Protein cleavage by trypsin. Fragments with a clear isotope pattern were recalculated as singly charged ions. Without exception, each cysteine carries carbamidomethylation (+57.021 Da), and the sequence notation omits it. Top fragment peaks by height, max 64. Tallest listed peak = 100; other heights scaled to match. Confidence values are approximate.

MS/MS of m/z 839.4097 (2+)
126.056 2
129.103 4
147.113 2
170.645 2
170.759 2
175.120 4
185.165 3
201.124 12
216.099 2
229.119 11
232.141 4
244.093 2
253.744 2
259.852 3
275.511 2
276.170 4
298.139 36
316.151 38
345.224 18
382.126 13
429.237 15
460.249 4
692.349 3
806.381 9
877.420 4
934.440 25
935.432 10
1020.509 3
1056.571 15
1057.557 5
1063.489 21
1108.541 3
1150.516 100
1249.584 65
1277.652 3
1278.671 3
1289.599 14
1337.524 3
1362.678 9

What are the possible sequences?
{"DSIIVSEGANTMDIGR": "99%"}

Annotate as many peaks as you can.
mz,ion
175.120,y1+
201.124,internal SI
216.099,internal NT
229.119,internal DI
232.141,y2+
298.139,b3-H2O+
316.151,b3+
345.224,y3+
429.237,b4+
460.249,y4+
692.349,y6+
806.381,y7+
877.420,y8+
934.440,y9+
1063.489,y10+
1150.516,y11+
1249.584,y12+
1362.678,y13+

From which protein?
2-hydroxyacyl-CoA lyase (LOC118271809, A0A9R0ELX8, Spodoptera frugiperda), residues 406 to 421 (not unique: other genes encoding it, 1).